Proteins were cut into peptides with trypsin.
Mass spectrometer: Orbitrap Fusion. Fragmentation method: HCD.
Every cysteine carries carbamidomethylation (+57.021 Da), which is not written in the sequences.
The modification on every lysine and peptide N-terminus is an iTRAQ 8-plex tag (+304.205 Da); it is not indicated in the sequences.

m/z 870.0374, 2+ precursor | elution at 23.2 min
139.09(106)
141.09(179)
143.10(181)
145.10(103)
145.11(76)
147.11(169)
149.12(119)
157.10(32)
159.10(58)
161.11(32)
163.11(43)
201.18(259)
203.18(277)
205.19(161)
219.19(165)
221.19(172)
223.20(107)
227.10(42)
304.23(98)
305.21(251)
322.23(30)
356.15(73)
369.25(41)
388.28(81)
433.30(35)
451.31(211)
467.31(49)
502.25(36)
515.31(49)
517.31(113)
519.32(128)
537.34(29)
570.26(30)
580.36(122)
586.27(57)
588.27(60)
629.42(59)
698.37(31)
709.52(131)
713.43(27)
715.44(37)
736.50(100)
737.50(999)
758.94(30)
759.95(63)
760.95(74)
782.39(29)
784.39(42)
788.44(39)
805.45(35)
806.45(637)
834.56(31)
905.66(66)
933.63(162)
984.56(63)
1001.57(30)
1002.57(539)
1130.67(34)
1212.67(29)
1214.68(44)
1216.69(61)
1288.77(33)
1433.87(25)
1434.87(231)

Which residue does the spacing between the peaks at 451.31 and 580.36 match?
A difference of 129.05 is observed; it matches glutamate (E), residue mass 129.04.

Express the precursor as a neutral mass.
Applying (m/z − 1.00728) × 2 yields 1738.060 Da.

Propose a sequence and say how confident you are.
* KPVPEEK - highly likely

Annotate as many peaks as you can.
y1 at 451.31; y2 at 580.36; y4 at 806.45; y6 at 1002.57; b1 at 737.50; b2 at 834.56; b3 at 933.63; b6 at 1288.77; y1-H2O at 433.30; y4-H2O at 788.44; y6-H2O at 984.56; a1 at 709.52

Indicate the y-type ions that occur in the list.
y1, y2, y4 and y6.